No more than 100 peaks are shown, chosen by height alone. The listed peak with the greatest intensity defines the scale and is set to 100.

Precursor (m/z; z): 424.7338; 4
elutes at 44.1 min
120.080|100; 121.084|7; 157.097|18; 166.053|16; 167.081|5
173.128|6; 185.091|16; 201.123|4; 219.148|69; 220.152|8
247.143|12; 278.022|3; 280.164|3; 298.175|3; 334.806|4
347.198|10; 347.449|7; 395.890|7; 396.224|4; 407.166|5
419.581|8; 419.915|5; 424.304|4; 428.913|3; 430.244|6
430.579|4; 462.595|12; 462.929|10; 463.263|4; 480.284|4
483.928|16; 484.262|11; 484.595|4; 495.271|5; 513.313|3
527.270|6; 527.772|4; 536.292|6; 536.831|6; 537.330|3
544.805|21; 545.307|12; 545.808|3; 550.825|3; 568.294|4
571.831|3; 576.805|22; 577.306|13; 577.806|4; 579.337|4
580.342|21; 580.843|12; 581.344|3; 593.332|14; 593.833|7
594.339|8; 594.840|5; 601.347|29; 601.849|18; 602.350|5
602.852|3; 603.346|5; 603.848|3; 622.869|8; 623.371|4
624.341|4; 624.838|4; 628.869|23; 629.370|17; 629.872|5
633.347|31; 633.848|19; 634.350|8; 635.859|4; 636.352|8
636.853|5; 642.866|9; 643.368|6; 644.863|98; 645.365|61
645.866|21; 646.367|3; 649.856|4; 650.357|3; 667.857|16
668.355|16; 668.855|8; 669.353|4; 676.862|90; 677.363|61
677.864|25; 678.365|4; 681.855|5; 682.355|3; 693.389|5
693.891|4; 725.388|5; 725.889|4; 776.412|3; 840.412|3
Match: VFPSIVGRPRHQGVM(ox) - 99%
Molecular formula: C75H122N24O19S | Precursor error: +1.3 ppm | Matched intensity: 74% | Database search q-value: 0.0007 | Stretches of unproven order: V1-F2, G7-R8, P9-V14
Fragment matches:
| m/z | ion |
|---|---|
| 120.080 | immonium F |
| 644.863 | y(12)-CH4SO^2 |
| 676.862 | y(12)^2 |
| 219.148 | a(2) |
| 645.365 | y(12)-CH4SO^2 13C |
| 677.363 | y(12)^2 13C |
| 633.347 | y(11)^2 |
| 601.347 | y(11)-CH4SO^2 |
| 677.864 | y(12)^2 13C2 |
| 576.805 | y(10)^2 |
| 544.805 | y(10)-CH4SO^2 |
| 645.866 | y(12)-CH4SO^2 13C2 |
| 633.848 | y(11)^2 13C |
| 601.849 | y(11)-CH4SO^2 13C |
| 157.097 | internal VG |
| 185.091 | internal PS |
| 483.928 | y(13)^3 |
| 668.355 | y(12)-NH3^2 |
| 667.857 | y(12)-H2O^2 |
| 166.053 | y(1) |
| 577.306 | y(10)^2 13C |
| 545.307 | y(10)-CH4SO^2 13C |
| 247.143 | b(2) |
| 484.262 | y(13)^3 13C |
| 668.855 | y(12)-NH3^2 13C |
| 634.350 | y(11)^2 13C2 |
| 220.152 | a(2) 13C |
| 121.084 | immonium F 13C |
| 527.270 | y(9)^2 |
| 693.389 | y(13)-CH4SO^2 |
| 725.388 | y(13)^2 |
| 602.350 | y(11)-CH4SO^2 13C2 |
| 495.271 | y(9)-CH4SO^2 |
| 167.081 | internal PS-H2O |
| 669.353 | y(12)-NH3^2 13C2 |
| 568.294 | y(10)-NH3^2 |
| 484.595 | y(13)^3 13C2 |
| 577.806 | y(10)^2 13C2 |
| 527.772 | y(9)^2 13C |
| 693.891 | y(13)-CH4SO^2 13C |
| 725.889 | y(13)^2 13C |
| 201.123 | y(2)-CH4SO |
| 678.365 | y(12)^2 13C3 |
| 298.175 | internal PSI |
| 602.852 | y(11)-CH4SO^2 13C3 |
| 280.164 | internal PSI-H2O |
| 840.412 | y(7) |
| 646.367 | y(12)-CH4SO^2 13C3 |
| 776.412 | y(7)-CH4SO |
| 545.808 | y(10)-CH4SO^2 13C2 |

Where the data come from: Species of origin: Homo sapiens. Sample conditions: material: tumor tissue; clinical group: clear cell renal cell carcinoma; extract: HLA class II peptides (Tü39 and L243 immunoprecipitation). The spectra come from peptides that were not subjected to protease digestion. Fragmentation was carried out by HCD, with LTQ Orbitrap as the instrument.